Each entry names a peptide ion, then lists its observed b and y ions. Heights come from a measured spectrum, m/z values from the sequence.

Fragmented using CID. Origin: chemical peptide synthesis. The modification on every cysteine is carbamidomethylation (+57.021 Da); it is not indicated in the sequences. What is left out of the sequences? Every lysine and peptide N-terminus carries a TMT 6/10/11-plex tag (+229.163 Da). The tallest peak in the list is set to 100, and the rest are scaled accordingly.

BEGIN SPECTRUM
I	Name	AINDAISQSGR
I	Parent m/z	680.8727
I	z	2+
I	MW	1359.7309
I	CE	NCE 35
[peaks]
  MZ 301.207 | int 14 | ann b1
  MZ 319.172 | int 2 | ann y3
  MZ 414.291 | int 12 | ann b2
  MZ 447.231 | int 2 | ann y4
  MZ 528.334 | int 8 | ann b3
  MZ 534.263 | int 9 | ann y5
  MZ 643.361 | int 98 | ann b4
  MZ 647.347 | int 5 | ann y6
  MZ 714.398 | int 23 | ann b5
  MZ 718.384 | int 100 | ann y7
  MZ 827.482 | int 23 | ann b6
  MZ 833.411 | int 7 | ann y8
  MZ 914.514 | int 7 | ann b7
  MZ 947.454 | int 16 | ann y9
  MZ 1042.573 | int 5 | ann b8
  MZ 1060.538 | int 14 | ann y10
  MZ 1129.605 | int 2 | ann b9
  MZ 1186.627 | int 5 | ann b10
END SPECTRUM

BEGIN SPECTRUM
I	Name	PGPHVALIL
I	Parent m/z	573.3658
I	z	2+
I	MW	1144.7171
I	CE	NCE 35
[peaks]
  MZ 245.186 | int 1 | ann y2
  MZ 309.682 | int 2 | ann b4(2+)
  MZ 359.216 | int 6 | ann b5(2+)
  MZ 394.734 | int 35 | ann b6(2+)
  MZ 451.276 | int 100 | ann b7(2+)
  MZ 507.819 | int 54 | ann b8(2+)
  MZ 618.356 | int 2 | ann b4
  MZ 717.424 | int 4 | ann b5
  MZ 788.462 | int 2 | ann b6
  MZ 901.546 | int 3 | ann b7
END SPECTRUM

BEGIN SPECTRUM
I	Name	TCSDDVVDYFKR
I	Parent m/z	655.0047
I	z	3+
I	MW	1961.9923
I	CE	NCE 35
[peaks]
  MZ 331.218 | int 3 | ann b1
  MZ 421.758 | int 100 | ann y4(2+)
  MZ 479.271 | int 1 | ann y5(2+)
  MZ 491.249 | int 3 | ann b2
  MZ 528.806 | int 2 | ann y6(2+)
  MZ 578.281 | int 62 | ann b3
  MZ 635.853 | int 35 | ann y8(2+)
  MZ 693.307 | int 21 | ann b4
  MZ 736.883 | int 3 | ann y10(2+)
  MZ 808.334 | int 31 | ann b5
  MZ 816.898 | int 6 | ann y11(2+)
  MZ 842.509 | int 2 | ann y4
  MZ 894.948 | int 18 | ann b11(2+)
  MZ 907.403 | int 7 | ann b6
  MZ 957.536 | int 2 | ann y5
  MZ 1006.471 | int 3 | ann b7
  MZ 1056.604 | int 1 | ann y6
  MZ 1121.498 | int 25 | ann b8
  MZ 1155.672 | int 3 | ann y7
END SPECTRUM

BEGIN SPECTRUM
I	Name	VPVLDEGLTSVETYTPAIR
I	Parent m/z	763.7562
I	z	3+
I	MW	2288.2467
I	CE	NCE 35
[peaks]
  MZ 329.239 | int 9 | ann b1
  MZ 359.240 | int 3 | ann y3
  MZ 456.293 | int 100 | ann y4
  MZ 525.360 | int 4 | ann b3
  MZ 557.341 | int 88 | ann y5
  MZ 568.801 | int 12 | ann y10(2+)
  MZ 619.325 | int 4 | ann y11(2+)
  MZ 638.444 | int 9 | ann b4
  MZ 675.867 | int 3 | ann y12(2+)
  MZ 704.378 | int 3 | ann y13(2+)
  MZ 720.404 | int 34 | ann y6
  MZ 753.471 | int 10 | ann b5
  MZ 821.452 | int 21 | ann y7
  MZ 882.513 | int 4 | ann b6
  MZ 932.489 | int 22 | ann y17(2+)
  MZ 939.535 | int 15 | ann b7
  MZ 950.494 | int 41 | ann y8
  MZ 1049.563 | int 13 | ann y9
  MZ 1052.619 | int 13 | ann b8
  MZ 1136.595 | int 6 | ann y10
  MZ 1153.667 | int 7 | ann b9
  MZ 1240.699 | int 3 | ann b10
  MZ 1339.767 | int 4 | ann b11
  MZ 1468.810 | int 1 | ann b12
END SPECTRUM

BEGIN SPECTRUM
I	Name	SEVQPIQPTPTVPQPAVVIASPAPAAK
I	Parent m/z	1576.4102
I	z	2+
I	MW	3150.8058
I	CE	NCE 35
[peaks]
  MZ 446.245 | int 5 | ann b2
  MZ 447.313 | int 1 | ann y2
  MZ 545.313 | int 9 | ann b3
  MZ 615.403 | int 28 | ann y4
  MZ 673.372 | int 46 | ann b4
  MZ 686.440 | int 4 | ann y5
  MZ 770.425 | int 5 | ann b5
  MZ 783.493 | int 45 | ann y6
  MZ 870.525 | int 33 | ann y7
  MZ 883.509 | int 32 | ann b6
  MZ 923.554 | int 2 | ann y17(2+)
  MZ 941.562 | int 19 | ann y8
  MZ 972.080 | int 2 | ann y18(2+)
  MZ 1011.567 | int 77 | ann b7
  MZ 1022.604 | int 1 | ann y19(2+)
  MZ 1054.646 | int 22 | ann y9
  MZ 1071.130 | int 2 | ann y20(2+)
  MZ 1108.620 | int 5 | ann b8
  MZ 1135.160 | int 3 | ann y21(2+)
  MZ 1153.714 | int 17 | ann y10
  MZ 1191.702 | int 4 | ann y22(2+)
  MZ 1209.668 | int 31 | ann b9
  MZ 1240.228 | int 14 | ann y23(2+)
  MZ 1252.783 | int 11 | ann y11
  MZ 1304.257 | int 7 | ann y24(2+)
  MZ 1306.720 | int 4 | ann b10
  MZ 1323.820 | int 3 | ann y12
  MZ 1353.791 | int 2 | ann y25(2+)
  MZ 1407.768 | int 8 | ann b11
  MZ 1418.313 | int 2 | ann y26(2+)
  MZ 1420.873 | int 38 | ann y13
  MZ 1506.837 | int 67 | ann b12
  MZ 1548.931 | int 5 | ann y14
  MZ 1603.889 | int 3 | ann b13
  MZ 1645.984 | int 100 | ann y15
  MZ 1731.948 | int 20 | ann b14
  MZ 1745.052 | int 8 | ann y16
  MZ 1829.001 | int 2 | ann b15
  MZ 1846.100 | int 3 | ann y17
  MZ 1900.038 | int 4 | ann b16
  MZ 1943.153 | int 22 | ann y18
  MZ 1999.106 | int 9 | ann b17
END SPECTRUM

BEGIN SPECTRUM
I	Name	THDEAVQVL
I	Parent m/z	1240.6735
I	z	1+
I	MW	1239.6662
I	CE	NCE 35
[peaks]
  MZ 468.277 | int 4 | ann b2
  MZ 583.304 | int 34 | ann b3
  MZ 712.346 | int 23 | ann b4
  MZ 783.383 | int 41 | ann b5
  MZ 882.452 | int 58 | ann b6
  MZ 910.463 | int 5 | ann y8
  MZ 1010.510 | int 96 | ann b7
  MZ 1109.579 | int 100 | ann b8
END SPECTRUM

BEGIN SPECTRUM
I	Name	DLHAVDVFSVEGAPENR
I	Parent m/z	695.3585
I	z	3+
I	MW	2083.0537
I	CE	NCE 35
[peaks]
  MZ 289.162 | int 3 | ann y2
  MZ 298.174 | int 3 | ann b3(2+)
  MZ 333.692 | int 4 | ann b4(2+)
  MZ 345.197 | int 2 | ann b1
  MZ 383.226 | int 4 | ann b5(2+)
  MZ 440.740 | int 28 | ann b6(2+)
  MZ 458.281 | int 1 | ann b2
  MZ 490.274 | int 35 | ann b7(2+)
  MZ 515.257 | int 95 | ann y4
  MZ 553.267 | int 2 | ann y10(2+)
  MZ 563.808 | int 35 | ann b8(2+)
  MZ 586.294 | int 21 | ann y5
  MZ 595.340 | int 2 | ann b3
  MZ 602.801 | int 2 | ann y11(2+)
  MZ 607.324 | int 28 | ann b9(2+)
  MZ 643.316 | int 73 | ann y6
  MZ 656.859 | int 11 | ann b10(2+)
  MZ 666.377 | int 4 | ann b4
  MZ 721.380 | int 77 | ann b11(2+)
  MZ 749.891 | int 38 | ann b12(2+)
  MZ 765.446 | int 3 | ann b5
  MZ 772.358 | int 50 | ann y7
  MZ 785.409 | int 100 | ann b13(2+)
  MZ 870.439 | int 4 | ann y16(2+)
  MZ 871.427 | int 16 | ann y8
  MZ 880.473 | int 2 | ann b6
  MZ 898.457 | int 6 | ann b15(2+)
  MZ 955.478 | int 5 | ann b16(2+)
  MZ 958.459 | int 18 | ann y9
  MZ 979.541 | int 4 | ann b7
  MZ 1105.527 | int 9 | ann y10
  MZ 1126.609 | int 2 | ann b8
  MZ 1204.596 | int 2 | ann y11
  MZ 1319.623 | int 2 | ann y12
END SPECTRUM

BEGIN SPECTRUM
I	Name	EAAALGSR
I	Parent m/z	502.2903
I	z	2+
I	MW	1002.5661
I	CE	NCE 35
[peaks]
  MZ 175.119 | int 46 | ann y1
  MZ 216.632 | int 8 | ann y4(2+)
  MZ 262.151 | int 15 | ann y2
  MZ 287.669 | int 4 | ann y6(2+)
  MZ 319.172 | int 12 | ann y3
  MZ 359.213 | int 46 | ann b1
  MZ 430.250 | int 46 | ann b2
  MZ 432.257 | int 15 | ann y4
  MZ 572.324 | int 100 | ann b4
  MZ 574.331 | int 38 | ann y6
  MZ 645.368 | int 62 | ann y7
  MZ 685.408 | int 62 | ann b5
  MZ 742.430 | int 50 | ann b6
  MZ 829.462 | int 42 | ann b7
END SPECTRUM